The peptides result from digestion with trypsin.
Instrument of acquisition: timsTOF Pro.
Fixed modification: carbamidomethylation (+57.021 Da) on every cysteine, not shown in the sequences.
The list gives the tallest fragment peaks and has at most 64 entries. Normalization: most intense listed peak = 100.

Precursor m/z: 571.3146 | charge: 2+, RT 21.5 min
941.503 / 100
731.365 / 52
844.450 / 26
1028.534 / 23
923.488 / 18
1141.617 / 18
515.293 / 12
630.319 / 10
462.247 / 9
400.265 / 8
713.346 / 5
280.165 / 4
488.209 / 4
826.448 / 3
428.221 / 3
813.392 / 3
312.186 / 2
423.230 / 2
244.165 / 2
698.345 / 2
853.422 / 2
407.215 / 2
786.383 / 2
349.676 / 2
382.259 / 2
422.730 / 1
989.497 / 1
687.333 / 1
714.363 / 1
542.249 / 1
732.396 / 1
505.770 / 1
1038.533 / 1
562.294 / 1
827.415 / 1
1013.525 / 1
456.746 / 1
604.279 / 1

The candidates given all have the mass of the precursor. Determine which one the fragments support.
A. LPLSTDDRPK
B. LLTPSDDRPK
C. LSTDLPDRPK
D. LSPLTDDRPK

Option D, LSPLTDDRPK. Count of matched b and y ions: 6 for A, 5 for B, 5 for C and 9 for D.

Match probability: 0.99
Matched peaks:
  941.503 y8
  731.365 y6
  844.450 y7
  1028.534 y9
  923.488 y8-H2O
  1141.617 precursor
  515.293 y4
  630.319 y5
  462.247 y8-H2O^2
  400.265 y3
  280.165 b3-H2O
  488.209 internal TDDR
  826.448 y7-H2O
  244.165 y2
  698.345 internal PLTDDR
  422.730 y7^2
  505.770 y9-H2O^2